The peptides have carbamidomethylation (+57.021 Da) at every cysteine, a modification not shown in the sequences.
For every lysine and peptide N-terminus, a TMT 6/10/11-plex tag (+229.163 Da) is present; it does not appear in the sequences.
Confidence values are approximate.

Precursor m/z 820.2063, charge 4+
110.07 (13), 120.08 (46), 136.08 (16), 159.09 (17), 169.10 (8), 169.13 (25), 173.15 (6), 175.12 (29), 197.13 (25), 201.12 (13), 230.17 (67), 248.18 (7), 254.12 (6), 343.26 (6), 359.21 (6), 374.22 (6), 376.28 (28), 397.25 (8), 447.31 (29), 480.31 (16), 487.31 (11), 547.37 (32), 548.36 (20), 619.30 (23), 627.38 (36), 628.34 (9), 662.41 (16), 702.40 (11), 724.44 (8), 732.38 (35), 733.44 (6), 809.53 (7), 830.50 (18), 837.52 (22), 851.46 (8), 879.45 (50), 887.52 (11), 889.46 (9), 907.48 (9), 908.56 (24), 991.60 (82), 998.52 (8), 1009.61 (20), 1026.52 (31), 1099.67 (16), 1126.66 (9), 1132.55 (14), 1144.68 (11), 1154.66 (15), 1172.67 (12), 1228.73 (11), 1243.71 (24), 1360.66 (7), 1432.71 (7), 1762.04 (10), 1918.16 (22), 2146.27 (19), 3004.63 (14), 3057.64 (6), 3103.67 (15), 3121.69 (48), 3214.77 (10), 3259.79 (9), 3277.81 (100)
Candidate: SGLQSWEDIDKLNSFPKLEEVR (confidence 90%)
Mods: only the fixed ones
Calculated monoisotopic mass: 3276.7963 Da
Mass error: -0.1 ppm
Organism: Homo sapiens
Stretches of unproven order: S1-G2, Q4-S5, W6-D8, I9-D10, K11-F15, P16-E20
Matched peaks:
120.08,F immonium
159.09,W immonium
175.12,y1
230.17,tag ion
374.22,b2
487.31,b3
702.40,b5
1099.67,y7
1132.55,b8
1228.73,y8-H2O
1360.66,b10
1918.16,y12
2146.27,y14
3004.63,b20
3277.81,prec

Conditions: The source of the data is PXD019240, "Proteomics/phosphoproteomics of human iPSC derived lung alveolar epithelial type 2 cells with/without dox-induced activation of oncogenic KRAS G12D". Organism of origin: Homo sapiens. Sample details: strain: iPSC line with NKX2-1 GFP and SFTPC tdTomato reporters; material: iPSC-derived alveolar epithelial type 2 cells; genotype: doxycycline-inducible KRAS G12D in AAVS1; extract: whole proteome; tmt mix: doxycycline vs vehicle. Protease for the digest: trypsin. What were the spectra measured on? Q Exactive HF-X. Charge deconvolution was applied to those fragments whose charge was readable.